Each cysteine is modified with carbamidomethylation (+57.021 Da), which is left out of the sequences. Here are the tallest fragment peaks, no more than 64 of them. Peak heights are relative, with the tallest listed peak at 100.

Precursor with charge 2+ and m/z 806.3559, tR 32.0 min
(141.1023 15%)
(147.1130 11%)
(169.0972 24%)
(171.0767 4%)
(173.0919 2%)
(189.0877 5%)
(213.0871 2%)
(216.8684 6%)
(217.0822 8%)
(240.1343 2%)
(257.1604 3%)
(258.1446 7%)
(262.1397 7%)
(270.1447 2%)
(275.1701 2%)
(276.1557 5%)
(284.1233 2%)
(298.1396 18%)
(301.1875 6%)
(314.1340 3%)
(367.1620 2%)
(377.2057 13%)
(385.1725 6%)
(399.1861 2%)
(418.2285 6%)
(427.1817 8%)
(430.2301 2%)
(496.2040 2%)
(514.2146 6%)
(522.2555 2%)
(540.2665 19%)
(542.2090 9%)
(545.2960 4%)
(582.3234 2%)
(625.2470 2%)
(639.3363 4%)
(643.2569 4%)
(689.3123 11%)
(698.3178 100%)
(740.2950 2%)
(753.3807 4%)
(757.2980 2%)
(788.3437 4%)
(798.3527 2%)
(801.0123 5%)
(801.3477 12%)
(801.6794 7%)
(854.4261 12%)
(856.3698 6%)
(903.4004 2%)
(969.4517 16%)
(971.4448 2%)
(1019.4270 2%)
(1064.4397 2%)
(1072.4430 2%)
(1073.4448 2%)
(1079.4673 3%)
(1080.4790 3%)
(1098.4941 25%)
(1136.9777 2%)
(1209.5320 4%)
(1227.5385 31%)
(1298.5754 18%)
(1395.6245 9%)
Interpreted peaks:
141.10 int PA-CO
147.11 y1+
169.10 int PA
189.09 a2+
213.09 int DP
217.08 b2+
258.14 y2-H2O+
276.16 y2+
284.12 int DPA
298.14 int PAE
314.13 b3+
367.16 b4-H2O+
377.21 y3+
385.17 b4+
427.18 int PAEE
496.20 b5-H2O+
514.21 b5+
522.26 y4-H2O+
540.27 y4+
542.21 int PAEED
625.25 b6-H2O+
639.34 y5+
643.26 b6+
689.31 y12-H2O++
698.32 y12++
753.38 y6+
854.43 y7+
969.45 y8+
1072.44 b10+
1073.44 b10+ 13C
1080.48 y9-H2O+
1098.49 y9+
1209.53 y10-H2O+
1227.54 y10+
1298.58 y11+
1395.62 y12+
Top candidate: TDPAEEDTNVYTEK, probability 0.99
Calculated monoisotopic mass: 1610.6948 Da; Mass error: +1.5 ppm; Matched intensity: 80%; Bond coverage: 12 of 13; Protein match: Syndecan-2 (SDC2, Q58DD4); Residues: 122-135; Order not fixed by the main ion series: T1-D2

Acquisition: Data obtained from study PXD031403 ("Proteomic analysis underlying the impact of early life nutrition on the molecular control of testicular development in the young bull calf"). This one is from Bos taurus. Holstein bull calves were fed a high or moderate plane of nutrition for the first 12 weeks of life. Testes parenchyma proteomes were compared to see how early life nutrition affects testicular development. Sample conditions: material: testes parenchyma. Digest: trypsin. The instrument was Q Exactive, and the fragmentation method was HCD.